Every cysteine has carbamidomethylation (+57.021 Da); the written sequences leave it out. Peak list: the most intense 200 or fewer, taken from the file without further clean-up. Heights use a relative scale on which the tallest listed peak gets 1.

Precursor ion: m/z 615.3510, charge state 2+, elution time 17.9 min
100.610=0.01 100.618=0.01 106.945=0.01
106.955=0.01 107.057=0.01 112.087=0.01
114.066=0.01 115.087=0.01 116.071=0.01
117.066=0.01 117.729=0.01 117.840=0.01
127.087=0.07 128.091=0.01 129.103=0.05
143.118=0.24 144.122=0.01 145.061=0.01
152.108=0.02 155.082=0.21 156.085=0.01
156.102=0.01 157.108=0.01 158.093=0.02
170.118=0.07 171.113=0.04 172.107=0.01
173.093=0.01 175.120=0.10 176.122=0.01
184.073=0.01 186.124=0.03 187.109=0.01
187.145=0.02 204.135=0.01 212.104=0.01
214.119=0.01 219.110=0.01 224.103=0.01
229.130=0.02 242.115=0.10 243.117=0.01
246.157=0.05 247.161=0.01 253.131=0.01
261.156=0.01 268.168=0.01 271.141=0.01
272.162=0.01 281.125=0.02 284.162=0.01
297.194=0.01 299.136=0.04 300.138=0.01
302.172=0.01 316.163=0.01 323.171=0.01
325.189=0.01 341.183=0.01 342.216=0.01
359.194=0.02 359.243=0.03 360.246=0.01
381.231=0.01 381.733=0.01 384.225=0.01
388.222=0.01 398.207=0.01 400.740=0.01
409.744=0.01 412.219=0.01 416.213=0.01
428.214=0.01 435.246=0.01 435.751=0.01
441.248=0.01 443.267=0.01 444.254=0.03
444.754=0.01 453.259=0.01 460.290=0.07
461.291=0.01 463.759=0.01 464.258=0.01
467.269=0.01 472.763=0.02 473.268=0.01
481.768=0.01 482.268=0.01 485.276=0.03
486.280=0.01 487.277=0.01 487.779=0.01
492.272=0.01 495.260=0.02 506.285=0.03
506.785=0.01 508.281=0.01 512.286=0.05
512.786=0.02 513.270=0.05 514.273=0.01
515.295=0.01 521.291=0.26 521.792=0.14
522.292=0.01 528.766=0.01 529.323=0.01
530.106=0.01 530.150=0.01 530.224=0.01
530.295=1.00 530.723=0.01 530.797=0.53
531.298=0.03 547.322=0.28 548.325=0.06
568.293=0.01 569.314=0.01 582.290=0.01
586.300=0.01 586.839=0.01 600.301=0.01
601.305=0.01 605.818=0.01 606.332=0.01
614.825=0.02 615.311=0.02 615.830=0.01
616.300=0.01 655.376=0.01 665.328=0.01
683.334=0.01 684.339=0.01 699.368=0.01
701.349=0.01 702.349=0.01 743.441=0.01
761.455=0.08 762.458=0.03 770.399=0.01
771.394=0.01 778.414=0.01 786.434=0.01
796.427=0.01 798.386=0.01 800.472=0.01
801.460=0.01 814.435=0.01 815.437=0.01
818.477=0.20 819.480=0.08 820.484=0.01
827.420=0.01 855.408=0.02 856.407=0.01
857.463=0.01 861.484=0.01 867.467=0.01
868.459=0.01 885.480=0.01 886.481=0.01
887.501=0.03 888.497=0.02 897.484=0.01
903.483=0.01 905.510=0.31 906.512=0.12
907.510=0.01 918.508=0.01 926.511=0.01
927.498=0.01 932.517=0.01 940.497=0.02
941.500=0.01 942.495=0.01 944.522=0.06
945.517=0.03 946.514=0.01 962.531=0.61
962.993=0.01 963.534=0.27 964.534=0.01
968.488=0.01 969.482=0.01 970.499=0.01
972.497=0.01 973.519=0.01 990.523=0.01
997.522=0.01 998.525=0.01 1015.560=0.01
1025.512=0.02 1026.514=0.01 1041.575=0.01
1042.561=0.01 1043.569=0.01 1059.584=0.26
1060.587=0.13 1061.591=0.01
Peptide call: GLPGSGK(hib)STLAR
Certainty: 0.90
Mods: hydroxyisobutyrylation on K7
Precursor error: +8.0 ppm
Explained intensity: 85%
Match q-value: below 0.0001
Precursor neutral mass: 1228.687 Da
Matched peaks: y1 = 175.12; y2 = 246.16; y3 = 359.24; y4 = 460.29; y5 = 547.32; y6 = 761.46; y6^2 = 381.23; y7 = 818.48; y7^2 = 409.74; y8 = 905.51; y8^2 = 453.26; y9 = 962.53; y9^2 = 481.77; y10 = 1059.58; y10^2 = 530.30; y11^2 = 586.84; b2 = 171.11; b3 = 268.17; b4 = 325.19; b5 = 412.22; y1-18 = 157.11; y1-17 = 158.09; y2-17 = 229.13; y3-17 = 342.22; y4-17 = 443.27; y6-18 = 743.44; y7-18 = 800.47; y7-18^2 = 400.74; y8-18 = 887.50; y8-18^2 = 444.25; y9-18 = 944.52; y9-18^2 = 472.76; y10-18 = 1041.58; y10-17 = 1042.56; y10-18^2 = 521.29; a2 = 143.12; a4 = 297.19; a5 = 384.23; GS-28 internal = 117.07; PG-28 internal = 127.09; GS internal = 145.06; PG internal = 155.08; PGS-18 internal = 224.10; PGS internal = 242.12; GK(hib) internal = 272.16; K(hib)S-18 internal = 284.16; PGSG internal = 299.14; K(hib)S internal = 302.17; SGK(hib)-18 internal = 341.18; SGK(hib) internal = 359.19; GSGK(hib) internal = 416.21; PGSGK(hib) internal = 513.27; PGSGK(hib)S internal = 600.30; imm(R-17) = 112.09; PG-28 internal isotope = 128.09; a2 isotope = 144.12; PG internal isotope = 156.09; y1 isotope = 176.12; PGS internal isotope = 243.12; y2 isotope = 247.16; PGSG internal isotope = 300.14; y3 isotope = 360.25; y6^2 isotope = 381.73; y8-18^2 isotope = 444.75; y4 isotope = 461.29; y9-18^2 isotope = 473.27; y9^2 isotope = 482.27; PGSGK(hib) internal isotope = 514.27; y10-18^2 isotope = 521.79; y10-18^2 2nd isotope = 522.29; y10^2 isotope = 530.80; y10^2 2nd isotope = 531.30; y5 isotope = 548.33; PGSGK(hib)S internal isotope = 601.31; y6 isotope = 762.46; y7 isotope = 819.48; y7 2nd isotope = 820.48; y8-18 isotope = 888.50; y8 isotope = 906.51; y8 2nd isotope = 907.51; y9-18 isotope = 945.52; y9-18 2nd isotope = 946.51; y9 isotope = 963.53; y9 2nd isotope = 964.53; y10-17 isotope = 1043.57; y10 isotope = 1060.59; y10 2nd isotope = 1061.59

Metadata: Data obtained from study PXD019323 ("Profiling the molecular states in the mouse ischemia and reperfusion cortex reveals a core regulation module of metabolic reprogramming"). This sample is of Mus musculus origin. Proteins were proteolysed with trypsin. MS2 spectra: HCD, acquired on Q Exactive Plus.